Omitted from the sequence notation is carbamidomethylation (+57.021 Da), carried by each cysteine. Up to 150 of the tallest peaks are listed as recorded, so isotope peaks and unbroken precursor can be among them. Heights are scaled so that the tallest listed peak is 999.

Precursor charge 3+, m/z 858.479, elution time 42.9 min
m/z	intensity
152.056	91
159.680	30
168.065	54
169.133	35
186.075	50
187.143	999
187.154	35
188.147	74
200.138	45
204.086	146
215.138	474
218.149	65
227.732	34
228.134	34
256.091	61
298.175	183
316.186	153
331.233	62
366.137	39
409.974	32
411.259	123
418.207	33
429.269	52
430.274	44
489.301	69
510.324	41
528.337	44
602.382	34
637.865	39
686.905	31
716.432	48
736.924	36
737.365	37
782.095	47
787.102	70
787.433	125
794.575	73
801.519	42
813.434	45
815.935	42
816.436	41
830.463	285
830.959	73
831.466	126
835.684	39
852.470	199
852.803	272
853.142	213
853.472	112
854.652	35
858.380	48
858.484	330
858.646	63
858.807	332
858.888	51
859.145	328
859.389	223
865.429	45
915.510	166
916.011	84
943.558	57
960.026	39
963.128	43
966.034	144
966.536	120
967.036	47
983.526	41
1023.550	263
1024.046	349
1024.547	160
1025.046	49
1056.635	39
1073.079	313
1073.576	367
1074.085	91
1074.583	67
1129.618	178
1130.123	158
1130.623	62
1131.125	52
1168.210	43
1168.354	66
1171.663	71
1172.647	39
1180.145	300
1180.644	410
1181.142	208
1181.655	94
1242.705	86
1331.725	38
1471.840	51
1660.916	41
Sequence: TLTIVDTGIGMTKADLINNLGTIAK [0.50] / TLTLVDTGIGMTKADLINNLGTIAK [0.50]
Interpreted peaks, assuming the first: 187.143 = a_2 | 188.147 = a_2+i | 200.138 = y_2-H2O | 215.138 = b_2 | 218.149 = y_2 | 228.134 = int. IN | 298.175 = b_3-H2O | 316.186 = b_3 | 331.233 = y_3 | 411.259 = b_4-H2O | 429.269 = b_4 | 489.301 = y_5 | 510.324 = b_5-H2O | 528.337 = b_5 | 602.382 = y_6 | 716.432 = y_7 | 787.102 = y_23^3 | 787.433 = y_23^3+i | 813.434 = y_8-NH3 | 815.935 = b_16^2 | 816.436 = b_16^2+i | 830.463 = y_8 | 831.466 = y_8+i | 852.470 = precursor-H2O^3 | 852.803 = precursor-H2O^3+i | 853.142 = precursor-H2O^3+2i | 853.472 = precursor-H2O^3+3i | 915.510 = y_18^2 | 916.011 = y_18^2+i | 943.558 = y_9 | 966.034 = y_19^2 | 966.536 = y_19^2+i | 967.036 = y_19^2+2i | 1023.550 = y_20^2 | 1024.046 = y_20^2+i | 1024.547 = y_20^2+2i | 1025.046 = y_20^2+3i | 1056.635 = y_10 | 1073.079 = y_21^2 | 1073.576 = y_21^2+i | 1074.085 = y_21^2+2i | 1074.583 = y_21^2+3i | 1129.618 = y_22^2 | 1130.123 = y_22^2+i | 1130.623 = y_22^2+2i | 1131.125 = y_22^2+3i | 1171.663 = y_11 | 1180.145 = y_23^2 | 1180.644 = y_23^2+i | 1181.142 = y_23^2+2i | 1242.705 = y_12 | 1331.725 = b_13 | 1471.840 = y_14

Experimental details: enzyme=trypsin. The peptide ions were fragmented by HCD.